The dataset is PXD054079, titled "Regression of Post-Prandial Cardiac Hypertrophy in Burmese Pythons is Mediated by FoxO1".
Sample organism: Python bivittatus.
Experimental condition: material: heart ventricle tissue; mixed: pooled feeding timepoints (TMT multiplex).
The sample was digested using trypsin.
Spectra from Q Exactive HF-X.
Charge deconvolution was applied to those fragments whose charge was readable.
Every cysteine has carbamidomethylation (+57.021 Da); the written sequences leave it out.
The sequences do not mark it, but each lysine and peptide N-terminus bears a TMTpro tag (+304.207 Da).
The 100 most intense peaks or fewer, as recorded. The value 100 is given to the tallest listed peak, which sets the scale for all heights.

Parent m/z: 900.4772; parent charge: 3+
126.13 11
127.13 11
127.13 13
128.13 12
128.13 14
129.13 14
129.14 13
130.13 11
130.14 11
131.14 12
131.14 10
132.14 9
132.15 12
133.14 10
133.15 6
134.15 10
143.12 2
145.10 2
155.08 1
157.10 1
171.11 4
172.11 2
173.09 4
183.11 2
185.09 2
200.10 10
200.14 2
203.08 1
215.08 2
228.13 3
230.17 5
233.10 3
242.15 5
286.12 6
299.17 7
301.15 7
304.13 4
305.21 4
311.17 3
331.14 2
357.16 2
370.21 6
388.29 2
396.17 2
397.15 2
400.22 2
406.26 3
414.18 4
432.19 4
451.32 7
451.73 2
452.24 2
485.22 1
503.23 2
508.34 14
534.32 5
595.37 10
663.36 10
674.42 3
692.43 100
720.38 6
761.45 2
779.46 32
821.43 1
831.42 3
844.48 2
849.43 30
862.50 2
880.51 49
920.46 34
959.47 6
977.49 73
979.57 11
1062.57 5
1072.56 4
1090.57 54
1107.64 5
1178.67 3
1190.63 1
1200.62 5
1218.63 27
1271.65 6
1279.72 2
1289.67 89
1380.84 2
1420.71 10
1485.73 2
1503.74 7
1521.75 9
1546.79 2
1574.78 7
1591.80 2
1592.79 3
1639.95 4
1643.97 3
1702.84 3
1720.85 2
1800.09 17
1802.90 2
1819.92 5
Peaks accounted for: reporter 126.13, reporter 127.13, reporter 127.13, reporter 128.13, reporter 128.13, reporter 129.13, reporter 129.14, reporter 130.13, reporter 130.14, reporter 131.14, reporter 131.14, reporter 132.14, reporter 132.15, reporter 133.14, reporter 133.15, reporter 134.15, int GL-CO 143.12, int TA-CO 145.10, int TA-H2O 155.08, int SP-CO 157.10, int GL 171.11, int QA-CO 172.11, int TA 173.09, int SP 185.09, int QA 200.10, int QV-CO 200.14, int AM 203.08, int MT-H2O 215.08, int QV 228.13, int MT 233.10, int LQ 242.15, int AMT-H2O 286.12, int GLQ 299.17, int TAQ 301.15, int AMT 304.13, tag ion 305.21, int QAM 331.14, int AGLQ 370.21, int TAQV 400.22, b1 406.26, int QAMT 432.19, y1 451.32, y2 508.34, b2 534.32, y3 595.37, b3 663.36, y4-H2O 674.42, y4 692.43, b4 720.38, y5-H2O 761.45, y5 779.46, a5 821.43, b5-H2O 831.42, b5 849.43, y6-H2O 862.50, y6 880.51, b6 920.46, b7-H2O 959.47, b7 977.49, y7 979.57, a8 1062.57, b8-H2O 1072.56, b8 1090.57, y8 1107.64, y9 1178.67, a9 1190.63, b9-H2O 1200.62, b9 1218.63, b10-H2O 1271.65, y10 1279.72, b10 1289.67, b11 1420.71, b12-H2O 1503.74, b12 1521.75, b13-H2O 1574.78, b13 1592.79, b14-H2O 1702.84, b14 1720.85, b15-NH3 1802.90, b15 1819.92
Potential peptides:
1. TQEGEAGLQAMTAQVTSPSGK (prob. 0.99)
Modifications: only the fixed ones
Formula: C101[13C]14H193N27[15N]4O40S
Explained intensity: 94%
Cleavages seen: 20 of 20
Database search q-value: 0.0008
Protein: Filamin-C (FLNC, A0A9F5IMK9)
Position in protein: 2243-2263
Measured neutral mass: 2698.410 Da
Order taken from the database: none